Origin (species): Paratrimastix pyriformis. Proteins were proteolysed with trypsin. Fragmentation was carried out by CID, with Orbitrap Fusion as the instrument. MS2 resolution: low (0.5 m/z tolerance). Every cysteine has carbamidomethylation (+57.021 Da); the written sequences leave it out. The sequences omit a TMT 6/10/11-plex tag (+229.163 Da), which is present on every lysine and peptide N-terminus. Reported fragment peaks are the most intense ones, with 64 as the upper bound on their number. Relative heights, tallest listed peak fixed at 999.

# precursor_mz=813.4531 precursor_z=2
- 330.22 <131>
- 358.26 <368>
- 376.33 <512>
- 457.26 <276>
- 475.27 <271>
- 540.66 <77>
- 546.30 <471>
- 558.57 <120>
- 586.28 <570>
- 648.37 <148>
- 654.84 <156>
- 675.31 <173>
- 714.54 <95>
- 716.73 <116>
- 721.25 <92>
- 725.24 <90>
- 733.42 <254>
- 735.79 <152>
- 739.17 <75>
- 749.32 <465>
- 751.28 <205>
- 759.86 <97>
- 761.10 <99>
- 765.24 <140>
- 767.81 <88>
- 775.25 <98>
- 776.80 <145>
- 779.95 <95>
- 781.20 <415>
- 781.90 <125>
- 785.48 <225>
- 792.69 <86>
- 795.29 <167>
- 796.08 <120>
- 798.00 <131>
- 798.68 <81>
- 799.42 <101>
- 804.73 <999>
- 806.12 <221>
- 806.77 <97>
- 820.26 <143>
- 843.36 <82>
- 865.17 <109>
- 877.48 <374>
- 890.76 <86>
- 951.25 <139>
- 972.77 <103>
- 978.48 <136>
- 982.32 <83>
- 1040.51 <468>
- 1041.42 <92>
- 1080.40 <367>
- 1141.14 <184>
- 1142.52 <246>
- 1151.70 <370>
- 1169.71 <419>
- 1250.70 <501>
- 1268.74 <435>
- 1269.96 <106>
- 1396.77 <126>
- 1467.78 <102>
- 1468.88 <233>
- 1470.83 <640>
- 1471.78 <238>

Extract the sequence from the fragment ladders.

Precursor record: m/z 813.4531 | charge 2+ | neutral mass 1624.892 Da.

The y series is read from the C-terminus and starts from water plus a proton (19.018):
y1 376.33: +357.31 = K(+229.16)
y2 475.27: +98.94 = V
y3 546.30: +71.03 = A
y4 675.31: +129.01 = E
y6 877.48: +202.17 = a gap, perhaps A + M, or D + S, or T + T
y7 1040.51: +163.03 = Y
y8 1169.71: +129.20 = E
y9 1268.74: +99.03 = V
Remainder from the last y ion to MH+: 357.16 = Q with the terminal +229.16

Start at 1.007 (a proton) and follow the b series from the N-terminus:
b1 358.26: +357.25 = Q with the terminal +229.16
b2 457.26: +99.00 = V
b3 586.28: +129.02 = E
b4 749.32: +163.04 = Y
b5 820.26: +70.94 = A
b6 951.25: +130.99 = M
b7 1080.40: +129.15 = E
b8 1151.70: +71.30 = A
b9 1250.70: +99.00 = V
From the last b ion to the whole peptide (MH+, less water): 357.19 = K(+229.16)

The match is QVEYAMEAVK (calculated mass 1624.890 Da).

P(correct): 99%
What each peak is:
804.73  p-H2O²⁺
586.28  b(3)
376.33  y(1)
1250.70  b(9)
546.30  y(3)
1040.51  y(7)
749.32  b(4)
1268.74  y(9)
1169.71  y(8)
877.48  y(6)
1151.70  b(8)
358.26  b(1)
1080.40  b(7)
457.26  b(2)
475.27  y(2)
675.31  y(4)
820.26  b(5)
951.25  b(6)
330.22  a(1)
721.25  a(4)
1041.42  y(7) isotope
540.66  b(7)²⁺